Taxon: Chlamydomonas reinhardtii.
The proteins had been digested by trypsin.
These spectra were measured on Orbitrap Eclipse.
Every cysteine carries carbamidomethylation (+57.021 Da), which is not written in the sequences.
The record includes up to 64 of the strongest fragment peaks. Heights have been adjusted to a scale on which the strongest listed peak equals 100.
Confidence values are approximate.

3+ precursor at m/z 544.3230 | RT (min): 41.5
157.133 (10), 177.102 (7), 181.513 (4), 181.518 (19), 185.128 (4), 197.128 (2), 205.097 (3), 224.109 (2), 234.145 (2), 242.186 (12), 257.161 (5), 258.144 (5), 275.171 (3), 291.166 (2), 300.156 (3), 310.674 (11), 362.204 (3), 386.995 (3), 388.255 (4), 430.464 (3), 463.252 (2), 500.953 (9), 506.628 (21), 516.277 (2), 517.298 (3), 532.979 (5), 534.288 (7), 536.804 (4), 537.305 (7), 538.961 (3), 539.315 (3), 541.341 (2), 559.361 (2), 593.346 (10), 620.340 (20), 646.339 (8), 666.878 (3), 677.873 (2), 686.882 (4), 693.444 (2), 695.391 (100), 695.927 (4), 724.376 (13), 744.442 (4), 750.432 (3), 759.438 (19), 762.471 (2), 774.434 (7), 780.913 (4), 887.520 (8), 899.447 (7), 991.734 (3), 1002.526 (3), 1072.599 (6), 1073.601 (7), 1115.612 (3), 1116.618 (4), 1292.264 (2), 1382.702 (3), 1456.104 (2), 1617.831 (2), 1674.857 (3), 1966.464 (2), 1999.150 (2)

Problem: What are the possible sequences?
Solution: IKGFLGQLKEELQK
How sure: high, 99%

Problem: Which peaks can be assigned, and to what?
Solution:
int GF-CO 177.102
int GF 205.097
b2 242.186
y2-H2O 257.161
y2-NH3 258.144
y2 275.171
y3 388.255
y13+++ 506.628
y4 517.298
y9++ 536.804
b5 559.361
y10++ 593.346
y5 646.339
y11++ 666.878
y12-NH3++ 686.882
y12++ 695.391
b7 744.442
y13-H2O++ 750.432
y13++ 759.438
y6 774.434
y7 887.520
y9 1072.599
y9 isotope 1073.601